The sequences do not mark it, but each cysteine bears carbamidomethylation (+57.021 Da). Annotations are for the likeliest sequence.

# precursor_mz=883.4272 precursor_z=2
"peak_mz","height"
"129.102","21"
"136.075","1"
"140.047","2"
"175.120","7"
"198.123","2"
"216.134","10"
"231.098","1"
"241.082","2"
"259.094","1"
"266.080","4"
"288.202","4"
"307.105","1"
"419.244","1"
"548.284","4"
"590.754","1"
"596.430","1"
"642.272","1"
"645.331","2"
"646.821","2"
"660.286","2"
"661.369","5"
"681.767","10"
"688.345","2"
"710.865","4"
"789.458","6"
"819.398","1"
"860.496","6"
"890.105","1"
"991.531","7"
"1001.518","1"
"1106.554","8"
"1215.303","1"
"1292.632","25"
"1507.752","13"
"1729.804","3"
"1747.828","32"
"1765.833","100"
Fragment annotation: y1 +R 175.120; y2 +I 288.202; y3 +M 419.244; y4 +E 548.284; y5 +L 661.369; y6 +K 789.458; y7 +A 860.496; y8 +M 991.531; y9 +D 1106.554; y11 +GE 1292.632; y11^2+ 646.821; y12^2+ +K 710.865; y13 +S 1507.752; b2 +EE 259.094; b6 660.286; b2-H2O 241.082; b6-H2O 642.272; a2 231.098; parent 1765.833
Peptide: EESKGEDMAKLEMIR 0.99
Formula: C72H124N20O27S2; Precursor error: +0.7 ppm; Matched intensity: 67%; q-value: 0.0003; Source protein: 14-3-3 domain-containing protein (NEMVEDRAFT_v1g104509, A7S4S2); Stretches of unproven order: G5-E6

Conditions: Biological source: Nematostella vectensis. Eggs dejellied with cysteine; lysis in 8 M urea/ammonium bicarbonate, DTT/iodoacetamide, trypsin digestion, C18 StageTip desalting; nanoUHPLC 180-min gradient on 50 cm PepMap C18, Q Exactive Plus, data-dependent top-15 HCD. Digestion: trypsin. The peak lists were processed by MaxQuant, which moves fragments of known charge to their 1+ m/z.